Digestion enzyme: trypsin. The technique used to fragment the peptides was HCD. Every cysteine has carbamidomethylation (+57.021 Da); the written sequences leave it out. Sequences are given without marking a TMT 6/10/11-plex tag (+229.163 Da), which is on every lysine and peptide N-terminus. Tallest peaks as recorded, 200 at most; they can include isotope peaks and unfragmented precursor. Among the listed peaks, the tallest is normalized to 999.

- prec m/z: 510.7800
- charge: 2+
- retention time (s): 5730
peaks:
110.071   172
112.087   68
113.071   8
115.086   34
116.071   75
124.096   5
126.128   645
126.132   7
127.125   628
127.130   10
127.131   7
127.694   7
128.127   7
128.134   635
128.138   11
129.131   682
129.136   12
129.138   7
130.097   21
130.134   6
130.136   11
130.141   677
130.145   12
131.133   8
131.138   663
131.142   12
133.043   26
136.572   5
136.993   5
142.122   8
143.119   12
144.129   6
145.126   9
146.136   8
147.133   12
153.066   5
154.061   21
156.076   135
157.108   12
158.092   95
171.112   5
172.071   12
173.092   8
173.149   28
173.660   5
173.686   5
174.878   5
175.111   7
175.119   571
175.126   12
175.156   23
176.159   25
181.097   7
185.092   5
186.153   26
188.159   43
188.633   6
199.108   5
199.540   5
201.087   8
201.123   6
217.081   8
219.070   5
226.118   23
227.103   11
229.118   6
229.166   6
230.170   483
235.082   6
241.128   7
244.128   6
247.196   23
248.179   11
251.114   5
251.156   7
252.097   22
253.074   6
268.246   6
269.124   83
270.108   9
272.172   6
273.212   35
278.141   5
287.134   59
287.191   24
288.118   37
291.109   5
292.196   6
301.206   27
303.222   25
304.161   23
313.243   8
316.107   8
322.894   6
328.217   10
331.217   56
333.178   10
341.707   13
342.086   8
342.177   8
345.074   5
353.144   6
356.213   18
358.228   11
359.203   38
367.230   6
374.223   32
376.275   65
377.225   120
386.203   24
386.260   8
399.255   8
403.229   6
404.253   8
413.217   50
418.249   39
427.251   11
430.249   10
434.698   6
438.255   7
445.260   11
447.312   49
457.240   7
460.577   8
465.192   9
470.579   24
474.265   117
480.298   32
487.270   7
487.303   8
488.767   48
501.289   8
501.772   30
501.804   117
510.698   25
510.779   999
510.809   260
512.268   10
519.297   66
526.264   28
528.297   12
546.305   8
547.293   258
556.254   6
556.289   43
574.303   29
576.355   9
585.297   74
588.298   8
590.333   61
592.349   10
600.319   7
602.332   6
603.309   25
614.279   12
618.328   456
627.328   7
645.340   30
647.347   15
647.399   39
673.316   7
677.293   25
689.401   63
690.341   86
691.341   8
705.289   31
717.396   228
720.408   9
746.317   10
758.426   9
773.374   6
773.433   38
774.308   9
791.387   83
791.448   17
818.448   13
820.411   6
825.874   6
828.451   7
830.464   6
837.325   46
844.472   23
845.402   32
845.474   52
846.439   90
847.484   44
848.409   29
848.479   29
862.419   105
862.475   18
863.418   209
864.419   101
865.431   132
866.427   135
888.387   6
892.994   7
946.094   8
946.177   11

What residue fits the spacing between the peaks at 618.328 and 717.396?
A difference of 99.068 is observed; it matches valine (V), residue mass 99.068.

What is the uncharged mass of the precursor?
It is 1019.545 Da, since (m/z − 1.00728) × 2 gives that value.

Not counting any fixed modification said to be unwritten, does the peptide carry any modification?
No.

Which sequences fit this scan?
1. TSEAVER (prob. 98%)

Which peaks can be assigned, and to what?
Imm-R-NH3 (112.09); reporter (126.13); reporter (126.13); reporter (127.13); reporter (127.13); reporter (127.13); reporter (128.13); reporter (128.13); reporter (128.14); reporter (129.13); reporter (129.14); reporter (129.14); reporter (130.13); reporter (130.14); reporter (130.14); reporter (130.15); reporter (131.13); reporter (131.14); reporter (131.14); y1-H2O+ (157.11); y1-NH3+ (158.09); y1+ (175.12); whole tag (230.17); internal-SEA-H2O (270.11); y2-NH3+ (287.13); internal-SEA (288.12); a1+ (303.22); y2+ (304.16); b1+ (331.22); y3-NH3+ (386.20); y3+ (403.23); b2+ (418.25); y4-NH3+ (457.24); y4+ (474.27); precursor-H2O++ (501.77); precursor++ (510.78); a3+ (519.30); b3+ (547.29); y5-H2O+ (585.30); a4+ (590.33); b4-H2O+ (600.32); y5+ (603.31); b4+ (618.33); y6-NH3+ (673.32); a5+ (689.40); y6+ (690.34); y6+ isotope (691.34); b5+ (717.40); a6+ (818.45); b6+ (846.44)

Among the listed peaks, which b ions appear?
b1, b2, b3, b4, b5 and b6.

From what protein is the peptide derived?
Cilia- and flagella-associated protein 43 (CFAP43, A8JAF2), residues 1137 to 1143; it is shared, with other genes numbering 1.

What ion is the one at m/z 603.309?
m/z 603.309 is identified as y5+, representing the last 5 residues (EAVER), charge 1+.

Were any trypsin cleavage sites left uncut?
None.